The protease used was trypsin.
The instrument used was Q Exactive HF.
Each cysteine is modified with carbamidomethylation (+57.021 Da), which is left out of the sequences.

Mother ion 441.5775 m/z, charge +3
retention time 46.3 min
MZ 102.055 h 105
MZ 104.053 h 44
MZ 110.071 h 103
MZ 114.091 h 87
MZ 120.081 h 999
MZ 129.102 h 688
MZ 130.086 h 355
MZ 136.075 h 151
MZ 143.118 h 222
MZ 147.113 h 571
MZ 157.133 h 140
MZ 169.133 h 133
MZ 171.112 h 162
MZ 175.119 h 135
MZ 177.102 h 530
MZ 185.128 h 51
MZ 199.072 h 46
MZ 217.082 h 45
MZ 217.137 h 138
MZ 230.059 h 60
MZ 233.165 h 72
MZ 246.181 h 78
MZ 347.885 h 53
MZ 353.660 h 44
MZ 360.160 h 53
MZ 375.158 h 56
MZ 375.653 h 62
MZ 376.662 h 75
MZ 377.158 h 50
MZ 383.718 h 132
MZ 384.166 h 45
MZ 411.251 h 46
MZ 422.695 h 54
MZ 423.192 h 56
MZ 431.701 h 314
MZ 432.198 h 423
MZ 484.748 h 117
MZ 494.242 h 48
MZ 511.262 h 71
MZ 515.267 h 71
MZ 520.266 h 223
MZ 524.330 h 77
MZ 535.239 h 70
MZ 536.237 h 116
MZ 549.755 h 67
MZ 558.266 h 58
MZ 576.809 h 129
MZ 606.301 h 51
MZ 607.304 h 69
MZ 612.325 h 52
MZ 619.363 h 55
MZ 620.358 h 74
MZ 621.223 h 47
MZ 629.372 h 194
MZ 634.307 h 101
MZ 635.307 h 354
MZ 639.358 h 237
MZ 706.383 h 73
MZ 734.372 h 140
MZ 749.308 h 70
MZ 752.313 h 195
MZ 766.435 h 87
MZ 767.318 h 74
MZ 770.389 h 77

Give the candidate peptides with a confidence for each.
VAIASDHGGVQIR
Est. probability: 99%

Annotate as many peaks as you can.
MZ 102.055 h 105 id n/a
MZ 104.053 h 44 id n/a
MZ 110.071 h 103 id Imm-H
MZ 114.091 h 87 id n/a
MZ 120.081 h 999 id n/a
MZ 129.102 h 688 id n/a
MZ 130.086 h 355 id n/a
MZ 136.075 h 151 id n/a
MZ 143.118 h 222 id a2+
MZ 147.113 h 571 id n/a
MZ 157.133 h 140 id n/a
MZ 169.133 h 133 id n/a
MZ 171.112 h 162 id b2+
MZ 175.119 h 135 id y1+
MZ 177.102 h 530 id n/a
MZ 185.128 h 51 id n/a
MZ 199.072 h 46 id n/a
MZ 217.082 h 45 id n/a
MZ 217.137 h 138 id n/a
MZ 230.059 h 60 id n/a
MZ 233.165 h 72 id n/a
MZ 246.181 h 78 id n/a
MZ 347.885 h 53 id n/a
MZ 353.660 h 44 id n/a
MZ 360.160 h 53 id n/a
MZ 375.158 h 56 id n/a
MZ 375.653 h 62 id n/a
MZ 376.662 h 75 id n/a
MZ 377.158 h 50 id n/a
MZ 383.718 h 132 id y7++
MZ 384.166 h 45 id n/a
MZ 411.251 h 46 id n/a
MZ 422.695 h 54 id n/a
MZ 423.192 h 56 id n/a
MZ 431.701 h 314 id n/a
MZ 432.198 h 423 id n/a
MZ 484.748 h 117 id y9++
MZ 494.242 h 48 id n/a
MZ 511.262 h 71 id y10-H2O++
MZ 515.267 h 71 id n/a
MZ 520.266 h 223 id y10++
MZ 524.330 h 77 id n/a
MZ 535.239 h 70 id n/a
MZ 536.237 h 116 id n/a
MZ 549.755 h 67 id n/a
MZ 558.266 h 58 id n/a
MZ 576.809 h 129 id y11++
MZ 606.301 h 51 id n/a
MZ 607.304 h 69 id n/a
MZ 612.325 h 52 id y12++
MZ 619.363 h 55 id n/a
MZ 620.358 h 74 id n/a
MZ 621.223 h 47 id n/a
MZ 629.372 h 194 id y6+
MZ 634.307 h 101 id n/a
MZ 635.307 h 354 id n/a
MZ 639.358 h 237 id n/a
MZ 706.383 h 73 id n/a
MZ 734.372 h 140 id n/a
MZ 749.308 h 70 id n/a
MZ 752.313 h 195 id n/a
MZ 766.435 h 87 id y7+
MZ 767.318 h 74 id n/a
MZ 770.389 h 77 id n/a

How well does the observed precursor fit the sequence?
theoretical_mz=441.5774; error=+0.3 ppm.

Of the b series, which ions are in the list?
b2.

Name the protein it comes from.
Ribose-5-phosphate isomerase B (BATR1942_16420, A0ABM5M268), residues 3 to 15.